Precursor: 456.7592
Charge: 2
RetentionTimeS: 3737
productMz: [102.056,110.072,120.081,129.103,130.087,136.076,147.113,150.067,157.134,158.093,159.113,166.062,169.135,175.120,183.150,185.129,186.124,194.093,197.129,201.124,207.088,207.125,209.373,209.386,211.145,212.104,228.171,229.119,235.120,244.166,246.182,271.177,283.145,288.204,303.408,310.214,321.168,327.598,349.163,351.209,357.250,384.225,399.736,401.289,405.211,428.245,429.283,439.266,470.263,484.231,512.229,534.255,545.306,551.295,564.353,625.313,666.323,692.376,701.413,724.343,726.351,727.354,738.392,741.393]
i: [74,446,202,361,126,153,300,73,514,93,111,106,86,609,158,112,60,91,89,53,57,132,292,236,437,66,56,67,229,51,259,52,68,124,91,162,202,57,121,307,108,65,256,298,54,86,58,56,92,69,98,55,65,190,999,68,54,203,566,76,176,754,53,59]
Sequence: GGPHYILR (prob. 0.99)
Mods: none
Molecular formula: C42H65N13O10
Share of listed intensity explained: 42%
Bond coverage: 7 of 7
Organism: Drosophila melanogaster
Termini: one end was not made by the enzyme
Fragment annotation:
110.07  Imm-H
136.08  Imm-Y
158.09  y1-NH3
175.12  y1
194.09  b3-H2O
212.10  b3
271.18  y2-NH3
288.20  y2
321.17  a4
349.16  b4
351.21  y5^2+
399.74  y6^2+
401.29  y3
428.25  y7^2+
484.23  a5
512.23  b5
564.35  y4
625.31  b6
701.41  y5
738.39  b7

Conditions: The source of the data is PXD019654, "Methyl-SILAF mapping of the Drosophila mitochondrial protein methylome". Source organism: Drosophila melanogaster. Protease used: trypsin. Method used for fragmentation: HCD.